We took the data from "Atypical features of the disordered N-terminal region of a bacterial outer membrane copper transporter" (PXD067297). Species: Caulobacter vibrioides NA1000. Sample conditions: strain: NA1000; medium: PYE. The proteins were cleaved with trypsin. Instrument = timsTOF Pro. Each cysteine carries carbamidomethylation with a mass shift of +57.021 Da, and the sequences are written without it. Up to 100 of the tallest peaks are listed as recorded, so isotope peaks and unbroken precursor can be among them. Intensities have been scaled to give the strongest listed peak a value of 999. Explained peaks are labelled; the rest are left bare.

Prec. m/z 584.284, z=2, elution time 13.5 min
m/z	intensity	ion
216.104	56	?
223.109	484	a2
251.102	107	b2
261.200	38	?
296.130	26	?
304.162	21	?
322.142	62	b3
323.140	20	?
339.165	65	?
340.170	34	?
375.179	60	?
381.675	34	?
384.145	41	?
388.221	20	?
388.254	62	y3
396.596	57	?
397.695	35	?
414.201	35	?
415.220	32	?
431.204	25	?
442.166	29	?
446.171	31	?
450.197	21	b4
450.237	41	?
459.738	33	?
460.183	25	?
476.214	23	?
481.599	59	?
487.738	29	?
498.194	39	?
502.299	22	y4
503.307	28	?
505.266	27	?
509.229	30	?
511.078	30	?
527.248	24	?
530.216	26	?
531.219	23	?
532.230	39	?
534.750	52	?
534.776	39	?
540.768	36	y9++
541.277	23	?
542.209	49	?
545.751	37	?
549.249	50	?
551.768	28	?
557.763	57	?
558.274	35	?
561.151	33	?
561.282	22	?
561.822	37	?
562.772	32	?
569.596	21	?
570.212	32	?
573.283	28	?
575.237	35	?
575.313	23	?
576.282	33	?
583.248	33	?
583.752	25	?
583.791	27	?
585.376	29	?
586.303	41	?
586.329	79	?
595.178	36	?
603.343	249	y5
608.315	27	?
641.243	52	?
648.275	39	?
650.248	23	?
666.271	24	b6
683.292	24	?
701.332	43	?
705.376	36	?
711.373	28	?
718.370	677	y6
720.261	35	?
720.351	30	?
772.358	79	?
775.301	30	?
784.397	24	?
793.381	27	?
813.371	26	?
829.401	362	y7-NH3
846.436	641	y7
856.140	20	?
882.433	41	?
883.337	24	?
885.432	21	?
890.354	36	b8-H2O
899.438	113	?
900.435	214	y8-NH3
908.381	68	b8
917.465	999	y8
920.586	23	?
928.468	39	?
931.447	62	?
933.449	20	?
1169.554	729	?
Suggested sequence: SYAQDTNQLK
ID confidence: 0.99
Monoisotopic mass: 1166.5568 Da
Matched intensity: 52%
Bond coverage: 8 of 9
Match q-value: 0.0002
Measured neutral mass: 1166.553 Da
Specificity: one end was not made by the enzyme